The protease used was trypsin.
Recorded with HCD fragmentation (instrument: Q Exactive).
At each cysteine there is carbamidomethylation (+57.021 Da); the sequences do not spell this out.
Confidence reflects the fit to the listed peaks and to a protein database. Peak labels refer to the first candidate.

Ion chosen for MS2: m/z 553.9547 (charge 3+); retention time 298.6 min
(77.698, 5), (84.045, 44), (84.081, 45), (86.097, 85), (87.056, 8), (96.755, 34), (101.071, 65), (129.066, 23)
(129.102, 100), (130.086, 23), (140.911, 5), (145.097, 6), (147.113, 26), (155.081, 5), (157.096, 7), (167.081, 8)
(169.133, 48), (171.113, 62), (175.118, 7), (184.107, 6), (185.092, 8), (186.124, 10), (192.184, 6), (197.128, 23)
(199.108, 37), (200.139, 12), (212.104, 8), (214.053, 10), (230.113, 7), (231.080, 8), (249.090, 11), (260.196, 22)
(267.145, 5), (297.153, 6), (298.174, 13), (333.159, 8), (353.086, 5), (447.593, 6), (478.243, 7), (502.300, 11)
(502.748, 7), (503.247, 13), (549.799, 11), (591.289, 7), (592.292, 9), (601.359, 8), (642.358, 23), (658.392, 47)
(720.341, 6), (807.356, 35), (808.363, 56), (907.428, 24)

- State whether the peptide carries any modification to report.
  Yes, report oxidation on M4.

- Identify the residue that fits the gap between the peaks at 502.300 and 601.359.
  Peak-to-peak difference 99.059; matches valine (V), residue mass 99.068.

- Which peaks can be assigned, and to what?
  y1 = 147.11, y2 = 260.20, y4 = 502.30, y5 = 601.36, y6 = 658.39, y10++ = 549.80, y12++ = 642.36, b2 = 129.07, b3 = 230.11, y1-H2O = 129.10, y1-NH3 = 130.09, b3-H2O = 212.10, a2 = 101.07, int M(+15.99)GK = 333.16, immonium Q-NH3 = 84.05, immonium K-NH3 = 84.08, immonium L/I = 86.10, immonium N = 87.06

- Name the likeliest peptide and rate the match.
  1. GATM(+15.99)GKPTNQGVNQLK | 0.99

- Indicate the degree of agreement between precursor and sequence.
  Theory gives m/z 553.9543; the error is then +0.8 ppm.

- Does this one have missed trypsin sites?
  Zero missed sites.

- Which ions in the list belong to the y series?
  y1, y2, y4, y5, y6, y10 and y12.